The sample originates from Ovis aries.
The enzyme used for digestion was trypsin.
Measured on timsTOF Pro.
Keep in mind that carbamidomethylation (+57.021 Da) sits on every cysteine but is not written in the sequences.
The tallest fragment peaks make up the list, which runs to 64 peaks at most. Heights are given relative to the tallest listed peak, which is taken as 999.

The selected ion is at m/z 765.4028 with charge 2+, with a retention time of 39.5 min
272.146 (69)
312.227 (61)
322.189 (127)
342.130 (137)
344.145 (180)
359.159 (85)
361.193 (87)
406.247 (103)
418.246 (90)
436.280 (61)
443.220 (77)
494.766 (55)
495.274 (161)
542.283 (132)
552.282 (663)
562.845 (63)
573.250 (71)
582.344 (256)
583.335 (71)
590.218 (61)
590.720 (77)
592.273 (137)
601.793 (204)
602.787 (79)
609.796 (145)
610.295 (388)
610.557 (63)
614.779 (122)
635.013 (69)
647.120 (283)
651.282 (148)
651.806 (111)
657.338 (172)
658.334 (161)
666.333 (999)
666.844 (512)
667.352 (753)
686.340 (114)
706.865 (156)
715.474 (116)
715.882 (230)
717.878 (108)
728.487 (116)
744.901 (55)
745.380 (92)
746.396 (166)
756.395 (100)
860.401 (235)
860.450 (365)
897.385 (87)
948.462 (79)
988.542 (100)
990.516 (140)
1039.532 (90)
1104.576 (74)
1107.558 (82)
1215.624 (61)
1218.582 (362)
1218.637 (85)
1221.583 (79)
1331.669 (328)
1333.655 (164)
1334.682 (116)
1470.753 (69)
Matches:
- VVLDDKDYFLFR	very high, 99%
Error: -1.0 ppm
Stretches of unproven order: K6-Y8, F9-L10, F11-R12
What each peak is:
- 312.227: b3
- 322.189: y2
- 344.145: internal LDD
- 359.159: internal DDK
- 418.246: y3-NH3
- 494.766: y7^2+
- 542.283: b5
- 552.282: y8^2+
- 582.344: y4
- 609.796: y9^2+
- 657.338: y10-H2O^2+
- 666.333: y10^2+
- 706.865: y11-H2O^2+
- 715.882: y11^2+
- 756.395: precursor-H2O^2+
- 948.462: b8
- 988.542: y7
- 1218.582: y9
- 1331.669: y10